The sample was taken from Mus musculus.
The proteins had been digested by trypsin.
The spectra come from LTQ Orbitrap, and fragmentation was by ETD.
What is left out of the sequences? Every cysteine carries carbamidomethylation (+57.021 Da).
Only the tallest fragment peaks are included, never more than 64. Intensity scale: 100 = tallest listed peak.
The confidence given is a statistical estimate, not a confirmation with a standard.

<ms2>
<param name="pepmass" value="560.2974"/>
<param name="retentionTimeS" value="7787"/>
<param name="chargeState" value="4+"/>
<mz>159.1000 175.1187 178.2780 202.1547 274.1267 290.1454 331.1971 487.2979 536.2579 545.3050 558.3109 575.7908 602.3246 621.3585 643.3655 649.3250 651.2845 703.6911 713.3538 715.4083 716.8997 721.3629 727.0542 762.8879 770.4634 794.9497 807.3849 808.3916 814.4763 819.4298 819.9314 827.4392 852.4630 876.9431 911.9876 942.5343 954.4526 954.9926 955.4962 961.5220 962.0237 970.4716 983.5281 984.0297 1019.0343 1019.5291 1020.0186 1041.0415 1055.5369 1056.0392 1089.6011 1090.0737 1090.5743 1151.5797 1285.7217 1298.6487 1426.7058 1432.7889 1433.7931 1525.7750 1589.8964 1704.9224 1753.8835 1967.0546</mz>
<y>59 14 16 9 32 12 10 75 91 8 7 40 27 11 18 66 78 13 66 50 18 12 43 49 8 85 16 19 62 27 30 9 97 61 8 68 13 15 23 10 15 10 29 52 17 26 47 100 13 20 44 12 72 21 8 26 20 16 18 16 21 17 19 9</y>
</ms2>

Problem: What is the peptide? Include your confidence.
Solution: LAERDIVQFVPFRDYVDR 0.99

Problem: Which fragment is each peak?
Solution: 175.1187 = y1; 290.1454 = y2; 970.4716 = y7; 159.1000 = z1; 274.1267 = z2; 536.2579 = z4; 651.2845 = z5; 807.3849 = z6; 954.4526 = z7; 575.7908 = z9(2+); 649.3250 = z10(2+); 713.3538 = z11(2+); 762.8879 = z12(2+); 819.4298 = z13(2+); 876.9431 = z14(2+); 954.9926 = z15(2+); 703.6911 = z17(3+); 202.1547 = c2; 331.1971 = c3; 487.2979 = c4; 602.3246 = c5; 715.4083 = c6; 814.4763 = c7; 942.5343 = c8; 1089.6011 = c9; 545.3050 = c9(2+); 1285.7217 = c11; 643.3655 = c11(2+); 1432.7889 = c12; 716.8997 = c12(2+); 794.9497 = c13(2+); 852.4630 = c14(2+); 983.5281 = c16(2+); 1041.0415 = c17(2+); 808.3916 = z6+H; 1151.5797 = z9+H; 1298.6487 = z10+H; 1426.7058 = z11+H; 1525.7750 = z12+H; 1753.8835 = z14+H; 819.9314 = z13(2+) iso1; 955.4962 = z15(2+) iso1; 984.0297 = c16(2+) iso1; 1433.7931 = c12 iso1

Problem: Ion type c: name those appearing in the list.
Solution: c2, c3, c4, c5, c6, c7, c8, c9, c11, c12, c13, c14, c16 and c17.

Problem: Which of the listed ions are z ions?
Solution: z1, z2, z4, z5, z6, z7, z9, z10, z11, z12, z13, z14, z15 and z17.

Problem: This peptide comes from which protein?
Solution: Copine-5 (Cpne5, Q8JZW4), residues 514 to 531.